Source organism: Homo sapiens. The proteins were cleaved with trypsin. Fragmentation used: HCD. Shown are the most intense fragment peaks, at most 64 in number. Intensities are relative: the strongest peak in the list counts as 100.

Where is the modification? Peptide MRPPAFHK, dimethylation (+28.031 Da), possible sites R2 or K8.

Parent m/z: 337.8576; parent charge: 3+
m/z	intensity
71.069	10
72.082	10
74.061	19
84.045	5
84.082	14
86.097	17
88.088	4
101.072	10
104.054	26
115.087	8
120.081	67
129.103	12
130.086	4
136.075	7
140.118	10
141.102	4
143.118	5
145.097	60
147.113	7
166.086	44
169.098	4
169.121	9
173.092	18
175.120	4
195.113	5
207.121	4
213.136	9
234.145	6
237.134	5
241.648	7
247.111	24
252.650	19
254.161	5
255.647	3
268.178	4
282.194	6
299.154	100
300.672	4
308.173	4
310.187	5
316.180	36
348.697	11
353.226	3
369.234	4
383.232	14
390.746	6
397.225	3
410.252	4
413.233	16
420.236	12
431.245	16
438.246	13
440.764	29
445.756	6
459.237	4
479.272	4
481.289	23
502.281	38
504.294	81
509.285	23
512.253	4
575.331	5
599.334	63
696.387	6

The signal assigned to b2 at 316.180, y4 at 502.281 and y5 at 599.334 is compatible with R2 and not with K8. The site of modification is R2; the peptide is MR(+28.03)PPAFHK.

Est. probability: 90%
Fragment matches: y1 147.113, y1++ 74.061, y3 431.245, y4 502.281, y5 599.334, y6 696.387, y6++ 348.697, y7++ 440.764, b2 316.180, b3 413.233, b3++ 207.121, b4++ 255.647, y1-H2O 129.103, y1-NH3 130.086, b2-NH3 299.154, internal PA-CO 141.102, internal PA 169.098, internal PP 195.113, internal R(+28.03)P 282.194, imm. K-NH3 84.082, imm. M 104.054, imm. F 120.081